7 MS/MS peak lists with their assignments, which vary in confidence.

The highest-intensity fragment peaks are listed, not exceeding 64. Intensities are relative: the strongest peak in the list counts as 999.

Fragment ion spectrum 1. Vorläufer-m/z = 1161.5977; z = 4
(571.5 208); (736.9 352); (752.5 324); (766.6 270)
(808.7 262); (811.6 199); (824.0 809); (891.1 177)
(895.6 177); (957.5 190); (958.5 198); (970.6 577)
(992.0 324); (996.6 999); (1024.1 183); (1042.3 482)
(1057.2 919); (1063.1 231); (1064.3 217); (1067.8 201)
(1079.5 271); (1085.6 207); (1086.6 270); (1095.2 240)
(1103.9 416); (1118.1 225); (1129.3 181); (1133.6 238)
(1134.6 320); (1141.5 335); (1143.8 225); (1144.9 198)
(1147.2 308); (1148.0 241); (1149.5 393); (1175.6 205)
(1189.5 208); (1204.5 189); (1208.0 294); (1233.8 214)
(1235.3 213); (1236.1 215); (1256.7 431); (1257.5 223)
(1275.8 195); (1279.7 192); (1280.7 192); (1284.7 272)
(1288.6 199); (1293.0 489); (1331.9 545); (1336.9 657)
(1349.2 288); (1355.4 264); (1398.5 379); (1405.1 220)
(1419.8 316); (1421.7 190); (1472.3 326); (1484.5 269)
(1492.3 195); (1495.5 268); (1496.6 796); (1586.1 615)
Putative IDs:
- [TMTpro]-NIFESFVDYVAVEQLDGDNK[TMTpro]YDAGEHGLQEAEK[TMTpro] selected as M+1, probability 60%
- [TMTpro]-NIFESFVDYVAVEQLDGDN[Deamidated]K[TMTpro]YDAGEHGLQEAEK[TMTpro], probability 15%
- [TMTpro]-NIFESFVDYVAVEQ[Deamidated]LDGDNK[TMTpro]YDAGEHGLQEAEK[TMTpro], probability 5%
Annotation under the best match: 736.9 = y11 2+; 824.0 = y17 3+; 895.6 = b5; 1042.3 = b6 or y23 3+; 1141.5 = b7; 1208.0 = b27 3+; 1235.3 = y17 2+; 1256.7 = b8; 1293.0 = y18 2+; 1349.2 = y19 2+; 1419.8 = b9; 1586.1 = b22 2+

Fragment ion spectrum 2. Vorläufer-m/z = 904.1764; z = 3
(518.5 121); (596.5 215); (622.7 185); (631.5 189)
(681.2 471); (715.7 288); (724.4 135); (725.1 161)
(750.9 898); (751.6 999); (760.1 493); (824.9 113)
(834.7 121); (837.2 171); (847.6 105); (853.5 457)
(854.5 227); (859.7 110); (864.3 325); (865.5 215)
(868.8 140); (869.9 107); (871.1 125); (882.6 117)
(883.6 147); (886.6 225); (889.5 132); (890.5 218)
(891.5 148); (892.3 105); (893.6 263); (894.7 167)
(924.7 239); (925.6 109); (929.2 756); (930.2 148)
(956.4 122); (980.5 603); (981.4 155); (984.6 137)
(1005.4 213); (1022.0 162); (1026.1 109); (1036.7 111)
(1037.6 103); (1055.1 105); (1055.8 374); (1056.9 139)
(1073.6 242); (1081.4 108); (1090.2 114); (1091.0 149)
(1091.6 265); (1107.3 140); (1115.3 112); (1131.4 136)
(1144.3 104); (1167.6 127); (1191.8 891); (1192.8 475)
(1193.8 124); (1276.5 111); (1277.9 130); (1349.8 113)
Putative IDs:
- [TMTpro]-YIHFPVTVVSAPGLAPSATPGAPR selected as M+1, probability 90%
From protein: Histone-lysine N-methyltransferase 2B (KMT2B, Q9UMN6) | Residues the ladder does not order: Y1-V6, T7-V8, S10-A11, P12-G13, P16-T19, P20-R24
Annotation: 596.5 = y13 2+; 631.5 = b8 2+; 681.2 = b9 2+; 725.1 = y16 2+; 760.1 = b11 2+; 824.9 = y18 2+; 837.2 = b13 2+; 847.6 = b4-H2O; 853.5 = y9; 854.5 = y9 M+1; 893.6 = b14 2+; 924.7 = y10; 925.6 = y10 M+1; 929.2 = b15 2+; 1107.3 = b19 2+; 1191.8 = y13; 1192.8 = y13 M+1; 1349.8 = y15

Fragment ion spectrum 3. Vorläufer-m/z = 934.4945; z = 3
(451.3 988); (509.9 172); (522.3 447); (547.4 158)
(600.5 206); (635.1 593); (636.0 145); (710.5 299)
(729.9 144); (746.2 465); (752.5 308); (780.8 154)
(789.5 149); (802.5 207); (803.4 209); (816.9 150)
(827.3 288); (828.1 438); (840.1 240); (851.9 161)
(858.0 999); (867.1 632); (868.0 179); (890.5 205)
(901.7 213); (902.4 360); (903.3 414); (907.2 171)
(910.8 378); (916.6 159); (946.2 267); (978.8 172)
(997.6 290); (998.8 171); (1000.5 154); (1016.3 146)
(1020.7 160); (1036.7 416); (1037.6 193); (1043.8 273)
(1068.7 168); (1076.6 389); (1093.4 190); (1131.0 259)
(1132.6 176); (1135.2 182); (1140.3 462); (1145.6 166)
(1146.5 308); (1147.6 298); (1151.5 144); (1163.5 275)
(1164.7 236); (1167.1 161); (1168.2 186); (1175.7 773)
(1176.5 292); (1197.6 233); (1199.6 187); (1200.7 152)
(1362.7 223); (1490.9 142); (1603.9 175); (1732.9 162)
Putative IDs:
- [TMTpro]-QIFETIYYGALEASC[Carbamidomethyl]DLAK[TMTpro] selected as M+1, probability 90%
From protein: Ribonucleoside-diphosphate reductase large subunit (RRM1, P23921) | Residues the ladder does not order: Q1-I6, C15-L17
Annotation: 451.3 = y1; 522.3 = y2; 710.5 = b9 2+; 746.2 = b10 2+; 802.5 = b11 2+; 858.0 = b12-H2O 2+; 867.1 = b12 2+; 902.4 = b13 2+; 910.8 = y5; 946.2 = b14 2+; 997.6 = y6; 1036.7 = b6; 1037.6 = b6 M+1; 1068.7 = y7; 1131.0 = b17-H2O 2+; 1140.3 = b17 2+; 1175.7 = b18 2+; 1197.6 = y8; 1199.6 = b7; 1200.7 = b7 M+1; 1362.7 = b8; 1490.9 = b10; 1603.9 = b11; 1732.9 = b12

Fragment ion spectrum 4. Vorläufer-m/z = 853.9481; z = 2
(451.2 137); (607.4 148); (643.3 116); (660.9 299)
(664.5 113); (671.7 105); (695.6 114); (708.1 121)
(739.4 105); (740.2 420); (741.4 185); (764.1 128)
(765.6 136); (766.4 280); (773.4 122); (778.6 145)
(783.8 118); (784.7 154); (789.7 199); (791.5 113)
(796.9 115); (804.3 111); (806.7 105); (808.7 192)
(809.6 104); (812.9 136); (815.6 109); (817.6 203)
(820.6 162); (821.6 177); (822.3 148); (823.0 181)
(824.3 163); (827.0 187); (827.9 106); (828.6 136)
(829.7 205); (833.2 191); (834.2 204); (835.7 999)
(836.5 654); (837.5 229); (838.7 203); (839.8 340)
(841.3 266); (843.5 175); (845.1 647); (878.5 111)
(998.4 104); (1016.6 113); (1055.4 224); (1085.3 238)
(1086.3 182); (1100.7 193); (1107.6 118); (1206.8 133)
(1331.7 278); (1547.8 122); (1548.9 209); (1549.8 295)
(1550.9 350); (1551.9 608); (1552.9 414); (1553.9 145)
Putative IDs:
- [TMTpro]-ASGSGGGYGGGSGK[TMTpro], probability 75%
Annotation: 451.2 = y1; 607.4 = b4; 664.5 = b5; 766.4 = y6; 778.6 = b7; 845.1 = parent-H2O 2+; 998.4 = b9; 1055.4 = b10; 1100.7 = y10; 1331.7 = y13

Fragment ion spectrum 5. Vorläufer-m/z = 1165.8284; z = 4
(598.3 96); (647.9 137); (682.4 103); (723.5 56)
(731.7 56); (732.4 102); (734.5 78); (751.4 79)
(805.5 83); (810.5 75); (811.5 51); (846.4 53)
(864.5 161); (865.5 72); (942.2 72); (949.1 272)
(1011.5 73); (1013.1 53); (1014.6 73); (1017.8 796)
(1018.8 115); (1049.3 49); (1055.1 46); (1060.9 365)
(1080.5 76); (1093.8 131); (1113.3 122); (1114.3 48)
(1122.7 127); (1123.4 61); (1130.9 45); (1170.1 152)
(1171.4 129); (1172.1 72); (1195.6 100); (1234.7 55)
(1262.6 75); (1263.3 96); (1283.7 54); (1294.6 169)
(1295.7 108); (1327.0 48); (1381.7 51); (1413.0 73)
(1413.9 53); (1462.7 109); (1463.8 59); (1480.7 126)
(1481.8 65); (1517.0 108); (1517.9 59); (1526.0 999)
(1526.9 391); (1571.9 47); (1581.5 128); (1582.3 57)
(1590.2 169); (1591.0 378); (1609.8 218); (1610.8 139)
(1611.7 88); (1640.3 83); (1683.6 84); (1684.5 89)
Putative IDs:
- [TMTpro]-ADEMLSEDVSVEPEGDQGLESLQGK[TMTpro]DDYGFSGSQK[TMTpro] selected as M+1, probability 75%
- [TMTpro]-ADEMLSEDVSVEPEGDQ[Deamidated]GLESLQGK[TMTpro]DDYGFSGSQK[TMTpro], probability 5%
From protein: Serine/threonine-protein kinase WNK1 (WNK1, Q9H4A3)
Annotation under the best match: 598.3 = b8 2+; 647.9 = b9 2+; 723.5 = y4; 751.4 = b4; 805.5 = b12 2+; 810.5 = y5; 846.4 = b5-H2O; 864.5 = b5; 865.5 = b5 M+1; 949.1 = y12 2+; 1013.1 = y13 2+; 1014.6 = y7; 1017.8 = y23 3+; 1060.9 = y24 3+; 1080.5 = b7; 1093.8 = y25 3+; 1113.3 = y15 2+; 1122.7 = y26 3+; 1195.6 = b8; 1262.6 = y18 2+; 1294.6 = b9; 1295.7 = b9 M+1; 1327.0 = y19 2+; 1381.7 = b10; 1413.0 = y21 2+; 1462.7 = b11-H2O; 1463.8 = b11-H2O M+1; 1480.7 = b11; 1481.8 = b11 M+1; 1517.0 = y23-H2O 2+; 1526.0 = y23 2+; 1581.5 = y24-H2O 2+; 1590.2 = y24 2+; 1609.8 = b12; 1610.8 = b12 M+1; 1640.3 = y25 2+; 1683.6 = y26 2+

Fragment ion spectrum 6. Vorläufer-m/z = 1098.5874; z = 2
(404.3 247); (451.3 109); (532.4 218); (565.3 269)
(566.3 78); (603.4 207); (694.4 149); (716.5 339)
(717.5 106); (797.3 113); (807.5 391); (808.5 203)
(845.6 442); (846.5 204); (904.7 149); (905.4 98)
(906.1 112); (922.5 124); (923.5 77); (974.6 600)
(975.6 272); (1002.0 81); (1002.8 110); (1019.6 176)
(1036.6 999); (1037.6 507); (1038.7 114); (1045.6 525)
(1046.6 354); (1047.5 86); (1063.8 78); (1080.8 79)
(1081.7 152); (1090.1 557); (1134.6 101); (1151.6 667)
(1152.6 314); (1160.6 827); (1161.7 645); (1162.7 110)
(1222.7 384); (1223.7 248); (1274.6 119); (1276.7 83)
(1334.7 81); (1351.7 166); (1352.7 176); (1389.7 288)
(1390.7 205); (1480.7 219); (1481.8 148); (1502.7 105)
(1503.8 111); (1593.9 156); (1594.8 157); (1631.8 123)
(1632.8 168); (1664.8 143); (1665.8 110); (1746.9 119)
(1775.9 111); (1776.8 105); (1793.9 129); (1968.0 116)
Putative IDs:
- [TMTpro]-VQALEEAN[Deamidated]NDLENK[TMTpro], probability 95%
From protein: Keratin, type I cytoskeletal 9 (KRT9, P35527) | Residues the ladder does not order: none
Annotation: 404.3 = b1; 451.3 = y1; 532.4 = b2; 565.3 = y2; 566.3 = y2 M+1; 603.4 = b3; 694.4 = y3; 716.5 = b4; 717.5 = b4 M+1; 807.5 = y4; 808.5 = y4 M+1; 845.6 = b5; 846.5 = b5 M+1; 922.5 = y5; 923.5 = y5 M+1; 974.6 = b6; 975.6 = b6 M+1; 1019.6 = y6-NH3; 1036.6 = y6; 1037.6 = y6 M+1; 1045.6 = b7; 1046.6 = b7 M+1; 1090.1 = parent-H2O 2+; 1134.6 = y7-NH3; 1151.6 = y7; 1152.6 = y7 M+1; 1160.6 = b8; 1161.7 = b8 M+1; 1222.7 = y8; 1223.7 = y8 M+1; 1274.6 = b9; 1334.7 = y9-NH3; 1351.7 = y9; 1352.7 = y9 M+1; 1389.7 = b10; 1390.7 = b10 M+1; 1480.7 = y10; 1481.8 = y10 M+1; 1502.7 = b11; 1503.8 = b11 M+1; 1593.9 = y11; 1594.8 = y11 M+1; 1631.8 = b12; 1664.8 = y12; 1665.8 = y12 M+1; 1775.9 = y13-NH3; 1776.8 = y13-NH3 M+1

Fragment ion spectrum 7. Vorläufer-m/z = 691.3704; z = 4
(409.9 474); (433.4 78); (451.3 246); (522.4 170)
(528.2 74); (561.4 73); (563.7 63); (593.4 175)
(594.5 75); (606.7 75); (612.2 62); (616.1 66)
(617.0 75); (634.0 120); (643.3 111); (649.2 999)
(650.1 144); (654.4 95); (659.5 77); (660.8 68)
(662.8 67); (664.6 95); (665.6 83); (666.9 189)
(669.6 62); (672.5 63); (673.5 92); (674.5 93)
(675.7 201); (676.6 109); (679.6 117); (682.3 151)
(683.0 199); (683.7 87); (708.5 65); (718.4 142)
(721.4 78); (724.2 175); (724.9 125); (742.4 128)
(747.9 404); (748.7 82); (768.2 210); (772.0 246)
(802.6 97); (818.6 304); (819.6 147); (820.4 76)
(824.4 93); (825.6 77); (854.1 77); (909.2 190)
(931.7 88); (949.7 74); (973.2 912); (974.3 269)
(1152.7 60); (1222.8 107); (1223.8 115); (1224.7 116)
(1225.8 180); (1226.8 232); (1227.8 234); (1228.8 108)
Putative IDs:
- [TMTpro]-RSS[Phospho]PSARPPDVPGQQPQAAK[TMTpro], probability 65%
- [TMTpro]-RS[Phospho]SPSARPPDVPGQQPQAAK[TMTpro], probability 15%
- [TMTpro]-RSSPS[Phospho]ARPPDVPGQQPQAAK[TMTpro], probability 10%
From protein: E3 ubiquitin-protein ligase ZFP91 (ZFP91, Q96JP5)
Annotation under the best match: 409.9 = y5 2+; 451.3 = y1; 522.4 = y2; 593.4 = y3; 594.5 = y3 M+1; 649.2 = b15 3+; 664.6 = y10 2+; 666.9 = parent-H3PO4 4+; 669.6 = b10-H3PO4 2+; 683.7 = y17 3+; 718.4 = b10 2+; 721.4 = y4; 747.9 = b18 3+; 768.2 = b11 2+ or y19 3+; 818.6 = y5; 819.6 = y5 M+1; 909.2 = b14 2+; 973.2 = b15 2+; 1222.8 = b9-H3PO4; 1223.8 = b8

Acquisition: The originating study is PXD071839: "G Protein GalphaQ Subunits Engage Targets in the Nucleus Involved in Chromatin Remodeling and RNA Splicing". The biological source of the sample is Homo sapiens. The sample: strain: HEK293A; material: cells; extract: streptavidin pulldown of biotinylated proteins; multiplexed conditions: Galphaq(Q209L)-TurboID, Galphaq(wild type)-TurboID, TurboID-CaaX control. Proteins were proteolysed with trypsin. The spectra come from Orbitrap Fusion, and fragmentation was by CID. Expect fragment mass errors of up to 0.5 m/z.